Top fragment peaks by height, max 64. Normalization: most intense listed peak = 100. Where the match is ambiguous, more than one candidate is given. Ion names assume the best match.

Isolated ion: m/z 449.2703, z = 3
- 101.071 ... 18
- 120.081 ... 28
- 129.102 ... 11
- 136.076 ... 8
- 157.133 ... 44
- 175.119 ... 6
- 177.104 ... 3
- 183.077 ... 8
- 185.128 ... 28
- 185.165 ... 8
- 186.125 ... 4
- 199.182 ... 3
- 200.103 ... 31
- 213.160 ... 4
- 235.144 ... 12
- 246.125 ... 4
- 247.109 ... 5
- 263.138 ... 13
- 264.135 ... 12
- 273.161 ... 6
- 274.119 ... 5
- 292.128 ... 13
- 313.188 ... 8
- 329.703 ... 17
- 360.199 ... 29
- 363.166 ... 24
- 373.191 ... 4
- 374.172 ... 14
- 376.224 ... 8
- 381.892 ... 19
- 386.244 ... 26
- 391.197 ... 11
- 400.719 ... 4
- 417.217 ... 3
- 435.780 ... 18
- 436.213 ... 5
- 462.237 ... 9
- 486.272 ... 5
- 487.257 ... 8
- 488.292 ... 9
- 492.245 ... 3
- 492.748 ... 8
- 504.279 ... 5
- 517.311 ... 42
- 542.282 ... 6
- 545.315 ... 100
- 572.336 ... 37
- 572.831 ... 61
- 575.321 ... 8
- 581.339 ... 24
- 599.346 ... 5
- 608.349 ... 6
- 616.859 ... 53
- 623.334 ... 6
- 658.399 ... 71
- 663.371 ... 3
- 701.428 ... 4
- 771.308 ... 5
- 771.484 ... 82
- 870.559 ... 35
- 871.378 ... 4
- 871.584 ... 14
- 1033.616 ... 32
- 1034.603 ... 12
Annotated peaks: 175.119 = y1; 360.199 = y4; 488.292 = y5; 545.315 = y6; 273.161 = y6++; 658.399 = y7; 329.703 = y7++; 771.484 = y8; 386.244 = y8++; 870.559 = y9; 435.780 = y9++; 1033.616 = y10; 517.311 = y10++; 581.339 = y11++; 616.859 = y12++; 185.128 = b2; 313.188 = b3; 575.321 = b5; 572.831 = y11-NH3++; 608.349 = y12-NH3++; 157.133 = a2; 185.165 = internal-VL-CO; 186.125 = internal-GK; 200.103 = internal-AQ; 213.160 = internal-VL; 235.144 = internal-YV-CO; 263.138 = internal-YV; 264.135 = internal-QY-CO; 292.128 = internal-QY; 363.166 = internal-AQY; 376.224 = internal-YVL; 391.197 = internal-QYV; 462.237 = internal-AQYV; 504.279 = internal-QYVL; 101.071 = Imm-Q; 136.076 = Imm-Y
Matches:
1) IAQYVLLGKGGAR (almost certain)
Modifications: none
Calculated mass: 1344.7878 Da
Precursor error: +1.0 ppm
Intensity explained: 79%
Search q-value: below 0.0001
Protein match: Alpha-glucan phosphorylase (Amuc_0235, B2UMC9)
Observed mass: 1344.789 Da

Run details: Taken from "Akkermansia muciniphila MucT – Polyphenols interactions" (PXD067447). Organism: Akkermansia muciniphila ATCC BAA-835. Sample conditions: strain: MucT (ATCC BAA-835); material: cells; medium: basal medium; treatment: vehicle control; time: 12 h. The proteins had been digested by trypsin. How were the spectra acquired? On Orbitrap Exploris 480, using HCD.